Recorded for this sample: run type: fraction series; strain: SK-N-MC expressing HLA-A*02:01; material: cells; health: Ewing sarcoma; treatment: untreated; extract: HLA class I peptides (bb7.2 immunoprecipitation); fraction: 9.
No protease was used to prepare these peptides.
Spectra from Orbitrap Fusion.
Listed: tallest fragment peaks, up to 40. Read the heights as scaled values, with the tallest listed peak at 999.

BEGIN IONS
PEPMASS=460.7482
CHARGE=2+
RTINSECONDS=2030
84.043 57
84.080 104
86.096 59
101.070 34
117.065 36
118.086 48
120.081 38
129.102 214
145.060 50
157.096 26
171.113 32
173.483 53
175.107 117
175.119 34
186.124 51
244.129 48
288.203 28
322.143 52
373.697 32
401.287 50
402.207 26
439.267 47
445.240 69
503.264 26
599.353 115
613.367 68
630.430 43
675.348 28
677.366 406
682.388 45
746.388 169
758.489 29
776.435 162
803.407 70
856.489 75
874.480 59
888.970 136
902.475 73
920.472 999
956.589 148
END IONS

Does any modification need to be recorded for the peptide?
Yes. To report: oxidation on M8.

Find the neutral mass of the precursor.
M = (m/z − 1.00728) × 2 = 919.482 Da.

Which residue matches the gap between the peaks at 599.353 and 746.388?
Between the peaks lies a gap of 147.035, matching methionine (M) with oxidation, for which the residue mass is 147.035.

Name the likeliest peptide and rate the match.
SGVGKGIM(+15.99)GV
P(correct): 99%
Alternative assignments: -

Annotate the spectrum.
84.080,imm K-NH3
86.096,imm L/I
117.065,a2
118.086,y1
145.060,b2
157.096,y2-H2O
175.107,y2
244.129,b3
322.143,y3
373.697,b8++
402.207,b9++
599.353,b7
613.367,y7-CH4SO
677.366,y7
682.388,b8-CH4SO
746.388,b8
776.435,y8
803.407,b9

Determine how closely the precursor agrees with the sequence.
Using the theoretical m/z of 460.7471, one obtains an error of +2.3 ppm.

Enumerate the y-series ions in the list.
y1, y2, y3, y7 and y8.

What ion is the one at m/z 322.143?
The m/z 322.143 peak is y3, meaning the last 3 residues (MGV), charge 1+.

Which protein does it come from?
Intermembrane lipid transfer protein VPS13B (VPS13B, Q7Z7G8), residues 3796 to 3805.